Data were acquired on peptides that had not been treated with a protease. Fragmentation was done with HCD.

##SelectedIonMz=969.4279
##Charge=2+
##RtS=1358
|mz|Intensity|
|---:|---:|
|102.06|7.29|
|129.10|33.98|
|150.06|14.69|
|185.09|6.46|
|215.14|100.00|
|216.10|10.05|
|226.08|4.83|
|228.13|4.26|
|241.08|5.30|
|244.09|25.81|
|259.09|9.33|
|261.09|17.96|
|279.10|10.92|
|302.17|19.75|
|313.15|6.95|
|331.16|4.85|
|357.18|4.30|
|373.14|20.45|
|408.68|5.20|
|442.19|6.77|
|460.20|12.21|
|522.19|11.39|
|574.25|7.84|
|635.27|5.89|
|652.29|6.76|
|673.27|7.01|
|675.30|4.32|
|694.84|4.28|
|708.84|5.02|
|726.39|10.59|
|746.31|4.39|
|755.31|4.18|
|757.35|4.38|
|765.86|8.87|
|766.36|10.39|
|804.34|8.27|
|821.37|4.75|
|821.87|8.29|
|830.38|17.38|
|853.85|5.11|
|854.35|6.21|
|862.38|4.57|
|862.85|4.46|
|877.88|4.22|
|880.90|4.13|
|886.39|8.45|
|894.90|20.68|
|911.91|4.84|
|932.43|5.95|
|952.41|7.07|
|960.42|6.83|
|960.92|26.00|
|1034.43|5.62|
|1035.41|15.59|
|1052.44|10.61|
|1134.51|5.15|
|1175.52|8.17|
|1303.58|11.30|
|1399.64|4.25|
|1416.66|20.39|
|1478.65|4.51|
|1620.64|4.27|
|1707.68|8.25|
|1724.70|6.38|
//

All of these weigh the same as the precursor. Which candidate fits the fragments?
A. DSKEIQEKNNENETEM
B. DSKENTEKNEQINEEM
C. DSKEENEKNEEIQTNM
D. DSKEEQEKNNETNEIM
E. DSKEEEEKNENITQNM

B: DSKENTEKNEQINEEM.

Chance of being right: 99%
Assignments: 150.06 [y1] | 279.10 [y2] | 522.19 [y4] | 635.27 [y5] | 1134.51 [y9] | 1478.65 [y12] | 911.91 [y15++] | 331.16 [b3] | 460.20 [b4] | 574.25 [b5] | 675.30 [b6] | 804.34 [b7] | 932.43 [b8] | 1175.52 [b10] | 1303.58 [b11] | 652.29 [b11++] | 1416.66 [b12] | 708.84 [b12++] | 765.86 [b13++] | 830.38 [b14++] | 894.90 [b15++] | 261.09 [y2-H2O] | 746.31 [y6-NH3] | 313.15 [b3-H2O] | 442.19 [b4-H2O] | 1399.64 [b12-NH3] | 757.35 [b13-NH3++] | 821.37 [b14-H2O++] | 821.87 [b14-NH3++] | 886.39 [b15-NH3++] | 960.42 [precursor-H2O++] | 960.92 [precursor-NH3++] | 216.10 [internal NT] | 226.08 [internal EN-H2O] | 228.13 [internal IN] | 241.08 [internal EE-H2O] | 244.09 [internal EN] | 259.09 [internal EE] | 357.18 [internal INE] | 373.14 [internal NEE] | 102.06 [imm(E)] | 766.36 [b13++ isotope]